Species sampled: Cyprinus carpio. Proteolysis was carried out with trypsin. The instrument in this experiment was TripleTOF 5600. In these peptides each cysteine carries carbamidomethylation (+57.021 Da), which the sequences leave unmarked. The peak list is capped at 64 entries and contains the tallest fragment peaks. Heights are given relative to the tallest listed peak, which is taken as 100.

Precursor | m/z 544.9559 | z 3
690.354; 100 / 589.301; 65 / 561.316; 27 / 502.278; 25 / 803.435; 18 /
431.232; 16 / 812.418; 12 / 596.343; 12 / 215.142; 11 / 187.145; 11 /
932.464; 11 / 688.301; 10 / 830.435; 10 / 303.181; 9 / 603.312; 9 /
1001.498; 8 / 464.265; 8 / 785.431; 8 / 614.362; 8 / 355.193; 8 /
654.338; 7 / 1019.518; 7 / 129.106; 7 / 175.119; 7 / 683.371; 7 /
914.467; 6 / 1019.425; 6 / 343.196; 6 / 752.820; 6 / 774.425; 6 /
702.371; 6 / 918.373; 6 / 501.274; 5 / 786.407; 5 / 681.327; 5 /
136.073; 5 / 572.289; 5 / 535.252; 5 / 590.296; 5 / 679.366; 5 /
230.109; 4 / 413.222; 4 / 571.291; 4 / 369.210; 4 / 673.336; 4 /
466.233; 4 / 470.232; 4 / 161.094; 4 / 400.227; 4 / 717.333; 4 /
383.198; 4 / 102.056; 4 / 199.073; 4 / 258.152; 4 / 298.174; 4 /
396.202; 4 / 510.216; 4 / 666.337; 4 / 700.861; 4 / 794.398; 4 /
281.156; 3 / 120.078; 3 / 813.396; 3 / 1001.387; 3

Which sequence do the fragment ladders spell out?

Neutral precursor mass: 1631.846 Da, from m/z 544.9559 at charge 3+.

y series, C-terminal end first, starting from the mass of water plus a proton (19.018):
y1 175.119: +156.101 = R
y2 303.181: +128.062 = Q
y3 431.232: +128.051 = Q
y4 502.278: +71.046 = A
y5 589.301: +87.023 = S
y6 690.354: +101.053 = T
y7 803.435: +113.081 = L/I
y8 932.464: +129.029 = E
From the last y ion up to MH+: 700.39 = a gap (residues unknown)

b series, N-terminal residue first, counted from a proton (1.007):
b2 215.142: +214.135 = a mass that would fit L/I + T
b3 343.196: +128.054 = Q
b5 501.274: +158.078 = a mass that would fit A + S, or G + T
b6 614.362: +113.088 = L/I
b8 830.435: +216.073 = a mass that would fit D + T, or E + S

Given the precursor mass, the b ion at 614.362 and the y ion at 932.464 break bonds that are 87.03 apart: S

So far the sequence reads (214.135 Da)Q(158.078 Da)LSELTSAQQR, with masses in place of the unread parts. Read L as L or I.

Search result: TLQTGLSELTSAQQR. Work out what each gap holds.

214.135 = TL (calculated 214.132)
158.078 = TG (calculated 158.069)
Peptide mass: 1631.848 Da (calculated).

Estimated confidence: firm
What each peak is:
  102.056 immonium E
  175.119 y1
  187.145 a2
  215.142 b2
  303.181 y2
  343.196 b3
  431.232 y3
  501.274 b5
  502.278 y4
  571.291 y5-H2O
  572.289 y5-NH3
  589.301 y5
  596.343 b6-H2O
  614.362 b6
  673.336 y6-NH3
  683.371 b7-H2O
  690.354 y6
  700.861 y13-H2O++
  785.431 y7-H2O
  786.407 y7-NH3
  803.435 y7
  812.418 b8-H2O
  813.396 b8-NH3
  830.435 b8
  914.467 y8-H2O
  932.464 y8
  1001.498 y9-H2O
  1019.518 y9